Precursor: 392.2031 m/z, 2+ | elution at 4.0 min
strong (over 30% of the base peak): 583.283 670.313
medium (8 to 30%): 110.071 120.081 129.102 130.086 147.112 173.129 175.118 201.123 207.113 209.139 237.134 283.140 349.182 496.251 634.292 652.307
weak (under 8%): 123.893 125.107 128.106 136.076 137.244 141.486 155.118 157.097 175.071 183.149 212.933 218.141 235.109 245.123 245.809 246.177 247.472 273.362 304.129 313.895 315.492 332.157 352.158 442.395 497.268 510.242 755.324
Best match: LSSFSSR
Assignment confidence: 0.98
Modified residues: none; Molecular formula: C33H54N10O12; Calculated mass: 782.3923 Da; Matched intensity: 61%; Bonds covered: 5 of 6
Assignments:
- 175.118: y1
- 349.182: y3
- 496.251: y4
- 583.283: y5
- 670.313: y6
- 201.123: b2
- 245.123: y2-NH3
- 332.157: y3-NH3
- 283.140: y5-H2O++
- 652.307: y6-H2O
- 173.129: a2
- 175.071: internal SS
- 207.113: internal SF-CO
- 235.109: internal SF
- 120.081: immonium F

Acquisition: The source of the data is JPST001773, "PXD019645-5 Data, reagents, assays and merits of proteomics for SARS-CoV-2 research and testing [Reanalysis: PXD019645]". Protease for the digest: trypsin. These spectra were measured on Orbitrap Fusion Lumos.